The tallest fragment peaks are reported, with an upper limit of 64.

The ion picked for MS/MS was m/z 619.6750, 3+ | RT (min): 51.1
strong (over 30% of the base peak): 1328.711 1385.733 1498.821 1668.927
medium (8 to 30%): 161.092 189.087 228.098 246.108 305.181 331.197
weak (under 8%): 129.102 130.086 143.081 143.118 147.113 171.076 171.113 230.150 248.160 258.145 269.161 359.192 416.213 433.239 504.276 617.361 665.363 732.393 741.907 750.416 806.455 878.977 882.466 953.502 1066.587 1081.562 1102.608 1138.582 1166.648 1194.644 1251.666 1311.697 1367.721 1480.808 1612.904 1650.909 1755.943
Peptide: TSGILGPETLRDLAQGTK, probability 99%
Mods: none
Chemical formula: C79H137N23O28
Monoisotopic mass: 1856.0003 Da
Mass error: +1.5 ppm
Bond coverage: 13 of 17
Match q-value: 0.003
From protein: Epiplakin (EPPK1, P58107)
Labelled peaks:
mz,ion
129.102,y1-H2O
130.086,y1-NH3
143.118,int(GI-CO)
147.113,y1
161.092,a2
171.076,b2-H2O
171.113,int(GI)
189.087,b2
228.098,b3-H2O
230.150,y2-H2O
246.108,b3
248.160,y2
258.145,int(SGI)
305.181,y3
331.197,a4
359.192,b4
416.213,y4-NH3
433.239,y4
504.276,y5
617.361,y6
732.393,y7
806.455,y15++
1311.697,y12-NH3
1328.711,y12
1367.721,y13-H2O
1385.733,y13
1480.808,y14-H2O
1498.821,y14
1650.909,y16-H2O
1668.927,y16
1755.943,y17

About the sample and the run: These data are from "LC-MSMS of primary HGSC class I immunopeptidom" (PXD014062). The origin of the sample is Homo sapiens. Sample details: material: ovarian tumor tissue; clinical group: high-grade serous ovarian carcinoma; extract: MHC class I immunoprecipitated peptides (W6/32). Protease treatment was omitted before the peptides were measured. Which instrument? Q Exactive HF.